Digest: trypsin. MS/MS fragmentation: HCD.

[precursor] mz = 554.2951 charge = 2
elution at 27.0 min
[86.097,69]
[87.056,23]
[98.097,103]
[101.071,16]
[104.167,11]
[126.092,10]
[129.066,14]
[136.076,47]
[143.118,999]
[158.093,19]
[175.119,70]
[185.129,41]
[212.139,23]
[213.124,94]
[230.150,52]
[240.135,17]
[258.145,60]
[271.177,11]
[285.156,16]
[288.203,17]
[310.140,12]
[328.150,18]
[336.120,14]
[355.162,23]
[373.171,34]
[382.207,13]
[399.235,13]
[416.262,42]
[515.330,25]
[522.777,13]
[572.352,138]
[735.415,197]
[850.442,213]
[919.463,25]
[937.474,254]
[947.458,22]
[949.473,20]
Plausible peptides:
- [+57.0215]-LSDYGVQLR, favoured, 80%
Observed mass: 1106.576 Da
Explained peaks: 175.119 y1 | 288.203 y2 | 416.262 y3 | 515.330 y4 | 572.352 y5 | 735.415 y6 | 850.442 y7 | 937.474 y8 | 258.145 b2 | 373.171 b3 | 158.093 y1-NH3 | 271.177 y2-NH3 | 399.235 y3-NH3 | 919.463 y8-H2O | 240.135 b2-H2O | 355.162 b3-H2O | 143.118 a1 | 230.150 a2 | 285.156 internal-GVQ | 336.120 internal-DYG | 86.097 immonium L/I | 101.071 immonium Q | 136.076 immonium Y